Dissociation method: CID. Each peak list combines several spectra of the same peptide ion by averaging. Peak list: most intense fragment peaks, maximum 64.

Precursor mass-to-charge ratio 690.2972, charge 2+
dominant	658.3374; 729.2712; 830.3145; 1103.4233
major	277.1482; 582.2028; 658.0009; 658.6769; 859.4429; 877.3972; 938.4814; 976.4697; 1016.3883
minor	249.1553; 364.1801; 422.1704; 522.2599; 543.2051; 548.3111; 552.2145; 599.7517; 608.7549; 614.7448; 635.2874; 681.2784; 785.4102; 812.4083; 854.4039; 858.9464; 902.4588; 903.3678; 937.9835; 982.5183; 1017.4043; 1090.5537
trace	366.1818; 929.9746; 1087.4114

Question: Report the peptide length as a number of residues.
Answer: A total of 10 residues.

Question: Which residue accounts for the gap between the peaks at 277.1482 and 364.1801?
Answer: Here the gap is 87.0319, a match for serine (S) with its residue mass of 87.0320.

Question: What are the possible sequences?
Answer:
1. YLSWTFC(cam)SC(cam)R: 99%

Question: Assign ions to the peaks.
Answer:
249.1553  a2
277.1482  b2
364.1801  b3
422.1704  y3
543.2051  y8-H2O^2
552.2145  y8^2
582.2028  y4
599.7517  y9-H2O^2
608.7549  y9^2
681.2784  precursor-H2O^2
729.2712  y5
830.3145  y6
1016.3883  y7
1017.4043  y7+i
1103.4233  y8